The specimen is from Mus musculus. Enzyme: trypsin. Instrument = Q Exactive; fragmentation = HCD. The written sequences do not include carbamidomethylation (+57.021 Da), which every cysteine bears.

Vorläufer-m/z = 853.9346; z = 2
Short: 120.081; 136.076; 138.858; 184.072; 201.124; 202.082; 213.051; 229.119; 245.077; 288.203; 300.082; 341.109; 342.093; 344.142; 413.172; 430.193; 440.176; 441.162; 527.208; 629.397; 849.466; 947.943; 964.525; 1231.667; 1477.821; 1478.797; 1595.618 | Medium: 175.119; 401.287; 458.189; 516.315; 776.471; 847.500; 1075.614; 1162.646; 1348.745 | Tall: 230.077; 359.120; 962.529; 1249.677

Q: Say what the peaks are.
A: 175.119 is y1+ | 288.203 is y2+ | 401.287 is y3+ | 516.315 is y4+ | 629.397 is y5+ | 776.471 is y6+ | 847.500 is y7+ | 962.529 is y8+ | 1075.614 is y9+ | 1162.646 is y10+ | 1249.677 is y11+ | 1348.745 is y12+ | 230.077 is b2+ | 359.120 is b3+ | 458.189 is b4+ | 1231.667 is y11-H2O+ | 213.051 is b2-NH3+ | 341.109 is b3-H2O+ | 342.093 is b3-NH3+ | 440.176 is b4-H2O+ | 441.162 is b4-NH3+ | 527.208 is b5-H2O+ | 202.082 is a2+ | 430.193 is a4+ | 201.124 is int(SL) | 229.119 is int(EV) | 245.077 is int(DE) | 344.142 is int(DEV) | 120.081 is immonium F

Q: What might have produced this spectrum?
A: NDEVSSLDAFLDLIR (99%)

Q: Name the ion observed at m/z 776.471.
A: What appears at m/z 776.471 is y6+, namely the last 6 residues (FLDLIR), charge 1+.